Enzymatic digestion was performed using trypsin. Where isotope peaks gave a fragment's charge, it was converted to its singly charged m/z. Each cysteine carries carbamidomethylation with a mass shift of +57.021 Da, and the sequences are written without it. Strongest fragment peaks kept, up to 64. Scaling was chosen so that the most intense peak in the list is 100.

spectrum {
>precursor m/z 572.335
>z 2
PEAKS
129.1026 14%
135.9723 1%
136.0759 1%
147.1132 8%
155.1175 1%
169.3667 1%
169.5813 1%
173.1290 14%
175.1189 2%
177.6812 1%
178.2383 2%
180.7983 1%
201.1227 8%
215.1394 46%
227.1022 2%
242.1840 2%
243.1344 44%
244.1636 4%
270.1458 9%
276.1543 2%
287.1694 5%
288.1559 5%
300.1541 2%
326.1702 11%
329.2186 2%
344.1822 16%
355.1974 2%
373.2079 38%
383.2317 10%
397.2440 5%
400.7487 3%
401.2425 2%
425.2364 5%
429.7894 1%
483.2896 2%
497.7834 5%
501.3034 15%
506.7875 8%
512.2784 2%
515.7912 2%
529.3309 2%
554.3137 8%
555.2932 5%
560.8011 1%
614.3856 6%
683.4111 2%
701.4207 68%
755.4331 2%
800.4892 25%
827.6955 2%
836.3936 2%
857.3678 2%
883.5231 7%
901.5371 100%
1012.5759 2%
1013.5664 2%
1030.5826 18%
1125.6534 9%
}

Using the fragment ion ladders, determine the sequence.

The precursor appears at m/z 572.335 with charge 2+; its neutral mass is 1142.655 Da.

For the y series, read from the C-terminus and start from water plus a proton (19.018):
y1 147.1132: +128.0954 = K
y2 276.1543: +129.0411 = E
y3 373.2079: +97.0536 = P
y4 501.3034: +128.0955 = K
y5 614.3856: +113.0822 = L/I
y6 701.4207: +87.0351 = S
y7 800.4892: +99.0685 = V
y8 901.5371: +101.0479 = T
y9 1030.5826: +129.0455 = E
The gap from the last y ion to the whole peptide (MH+) is 113.08, which corresponds to L/I

The b-ion series, read from the N-terminus, with a start of 1.007 (one proton):
b2 243.1344: +242.1271 = maybe E + L/I, or K + N; order not shown
b3 344.1822: +101.0478 = T

The spectrum is assigned to LETVSIKPEK, calculated mass 1142.655 Da. Caveat: nothing in these steps tells L from I.

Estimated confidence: firm
Peak identities:
y_1-H2O 129.1026
y_1 147.1132
int(TV-CO) 173.1290
int(TV) 201.1227
a_2 215.1394
int(PE) 227.1022
b_2 243.1344
int(TVS-H2O) 270.1458
y_2 276.1543
int(TVS) 288.1559
b_3-H2O 326.1702
int(SIK) 329.2186
b_3 344.1822
y_3-H2O 355.1974
y_3 373.2079
y_7^2 400.7487
int(TVSI) 401.2425
b_4-H2O 425.2364
y_4-H2O 483.2896
y_4 501.3034
y_9-H2O^2 506.7875
y_9^2 515.7912
y_5 614.3856
y_6-H2O 683.4111
y_6 701.4207
y_7 800.4892
y_8-H2O 883.5231
y_8 901.5371
y_9-H2O 1012.5759
y_9 1030.5826